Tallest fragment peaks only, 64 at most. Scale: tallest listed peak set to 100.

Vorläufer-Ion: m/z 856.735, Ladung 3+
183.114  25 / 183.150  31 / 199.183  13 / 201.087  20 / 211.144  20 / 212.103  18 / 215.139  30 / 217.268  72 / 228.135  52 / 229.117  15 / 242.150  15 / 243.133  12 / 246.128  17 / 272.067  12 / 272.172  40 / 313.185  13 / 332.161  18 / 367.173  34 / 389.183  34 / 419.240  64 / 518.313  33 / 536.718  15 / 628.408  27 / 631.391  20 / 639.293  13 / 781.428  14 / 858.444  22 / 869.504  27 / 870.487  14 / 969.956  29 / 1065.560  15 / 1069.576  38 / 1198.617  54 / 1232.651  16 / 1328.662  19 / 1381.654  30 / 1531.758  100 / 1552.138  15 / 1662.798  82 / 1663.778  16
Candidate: GAVEC[Carbamidomethyl]LFEMGFEEAETHLVFPR [99%]
Modified residues: carbamidomethylation on C5
Bond coverage: 11 of 21
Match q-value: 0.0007
From protein: Peptide-N(4)-(N-acetyl-beta-glucosaminyl)asparagine amidase (ngly1, Q503I8)
Location: 60-81
Neutral mass: 2567.183 Da
Order not fixed by the main ion series: G1-V3, E4-L6, F7-E8, G10-E12, A14-E15, T16-H17, P21-R22
Fragment ions:
  272.172 y2
  419.240 y3
  518.313 y4
  631.391 y5
  869.504 y7
  1069.576 y9
  1198.617 y10
  1531.758 y13
  1662.798 y14
  969.956 y16 2+
  228.135 b3
  201.087 int EA
  229.117 int VE

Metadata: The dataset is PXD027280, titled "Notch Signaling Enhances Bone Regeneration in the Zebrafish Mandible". Sampled organism(s): Danio rerio. Sample conditions: material: regenerating mandible tissue. Proteins were proteolysed with trypsin. Spectra from Q Exactive HF. Fragment m/z values are singly charged equivalents where a charge could be assigned, and as recorded otherwise.